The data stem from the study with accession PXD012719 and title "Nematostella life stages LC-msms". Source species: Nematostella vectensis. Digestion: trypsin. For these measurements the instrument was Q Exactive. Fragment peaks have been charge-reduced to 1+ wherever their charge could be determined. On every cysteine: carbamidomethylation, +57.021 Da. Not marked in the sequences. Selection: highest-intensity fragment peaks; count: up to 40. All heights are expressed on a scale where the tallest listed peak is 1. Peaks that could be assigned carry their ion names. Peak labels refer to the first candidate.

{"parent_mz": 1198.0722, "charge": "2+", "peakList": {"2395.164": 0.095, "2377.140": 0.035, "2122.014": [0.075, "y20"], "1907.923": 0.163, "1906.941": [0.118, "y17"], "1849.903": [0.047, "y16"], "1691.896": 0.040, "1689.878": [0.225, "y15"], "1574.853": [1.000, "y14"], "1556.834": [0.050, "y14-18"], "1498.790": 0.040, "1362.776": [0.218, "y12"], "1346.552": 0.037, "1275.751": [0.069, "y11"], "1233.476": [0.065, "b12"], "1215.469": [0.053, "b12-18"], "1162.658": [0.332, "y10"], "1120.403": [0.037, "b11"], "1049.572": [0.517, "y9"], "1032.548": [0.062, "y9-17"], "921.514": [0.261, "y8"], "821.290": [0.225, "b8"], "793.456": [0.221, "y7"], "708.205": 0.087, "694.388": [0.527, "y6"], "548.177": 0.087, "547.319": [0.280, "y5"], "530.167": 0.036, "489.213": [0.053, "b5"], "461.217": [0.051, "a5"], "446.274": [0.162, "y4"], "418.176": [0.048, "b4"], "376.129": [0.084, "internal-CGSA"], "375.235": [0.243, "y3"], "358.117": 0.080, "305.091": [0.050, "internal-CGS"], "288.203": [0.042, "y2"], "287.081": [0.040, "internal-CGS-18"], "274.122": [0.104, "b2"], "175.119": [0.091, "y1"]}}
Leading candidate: ICGSAGCDPDSLIQQVFTASLR
Assignment confidence: secure
PTMs: only the fixed ones; Elemental formula: C100H163N29O35S2; Explained intensity: 88%; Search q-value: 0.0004; Residues whose order the peaks leave open: I1-C2, G3-S4, P9-D10